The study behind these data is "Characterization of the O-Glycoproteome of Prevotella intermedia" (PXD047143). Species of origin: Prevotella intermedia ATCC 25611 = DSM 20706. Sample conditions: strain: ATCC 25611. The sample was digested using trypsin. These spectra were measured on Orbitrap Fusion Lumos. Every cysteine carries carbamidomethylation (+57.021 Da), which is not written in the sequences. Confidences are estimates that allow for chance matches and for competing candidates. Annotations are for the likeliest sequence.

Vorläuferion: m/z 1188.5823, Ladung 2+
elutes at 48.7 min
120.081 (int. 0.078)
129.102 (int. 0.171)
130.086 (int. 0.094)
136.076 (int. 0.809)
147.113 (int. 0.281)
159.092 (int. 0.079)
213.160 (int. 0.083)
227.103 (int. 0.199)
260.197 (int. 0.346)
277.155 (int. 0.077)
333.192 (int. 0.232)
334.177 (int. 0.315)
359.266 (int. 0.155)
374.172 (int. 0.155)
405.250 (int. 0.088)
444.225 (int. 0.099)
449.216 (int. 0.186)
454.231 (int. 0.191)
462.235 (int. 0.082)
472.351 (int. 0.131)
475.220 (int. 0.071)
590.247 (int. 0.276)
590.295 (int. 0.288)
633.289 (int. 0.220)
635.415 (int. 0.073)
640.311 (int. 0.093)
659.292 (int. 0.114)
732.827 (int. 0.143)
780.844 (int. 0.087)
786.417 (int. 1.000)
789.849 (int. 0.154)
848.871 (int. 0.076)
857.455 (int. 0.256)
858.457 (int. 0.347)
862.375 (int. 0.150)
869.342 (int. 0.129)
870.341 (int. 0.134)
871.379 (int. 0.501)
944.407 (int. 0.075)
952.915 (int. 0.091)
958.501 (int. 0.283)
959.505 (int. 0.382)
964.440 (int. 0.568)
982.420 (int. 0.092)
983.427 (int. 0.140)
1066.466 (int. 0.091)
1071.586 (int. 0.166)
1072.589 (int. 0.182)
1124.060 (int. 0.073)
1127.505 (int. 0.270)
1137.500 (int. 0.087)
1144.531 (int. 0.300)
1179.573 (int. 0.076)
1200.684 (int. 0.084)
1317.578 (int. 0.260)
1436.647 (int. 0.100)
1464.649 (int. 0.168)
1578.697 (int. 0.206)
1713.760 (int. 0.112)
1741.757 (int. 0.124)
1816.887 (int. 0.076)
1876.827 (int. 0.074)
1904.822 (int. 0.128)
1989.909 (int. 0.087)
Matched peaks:
- 136.076: imm. Y
- 964.440: b8
- 871.379: b13(2+)
- 260.197: y2
- 147.113: y1
- 1127.505: b9
- 1317.578: b10
- 1578.697: b12
- 449.216: b3
- 129.102: y1-H2O
- 1464.649: b11
- 359.266: y3
- 789.849: b12(2+)
- 862.375: b13-H2O(2+)
- 732.827: b11(2+)
- 472.351: y4
- 1904.822: b14
- 1741.757: b13
- 659.292: b10(2+)
- 1713.760: a13
- 1436.647: a11
- 130.086: y1-NH3
- 952.915: b14(2+)
- 780.844: b12-H2O(2+)
- 213.160: int. LV
- 159.092: imm. W
- 120.081: imm. F
- 277.155: int. YL
- 1179.573: prec-H2O(2+)
- 944.407: b14-NH3(2+)
- 1876.827: a14
- 635.415: y5
- 1124.060: y17(2+)
Candidate peptides:
* EYRPTTTDYW(+3.99)FNYYLVLK (fairly confident, 90%)
Formula: C114H158N24O32
Calculated mass: 2375.1474 Da
Precursor mass error: +1.1 ppm
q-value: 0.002
Order not fixed by the main ion series: Y2-R3, P4-D8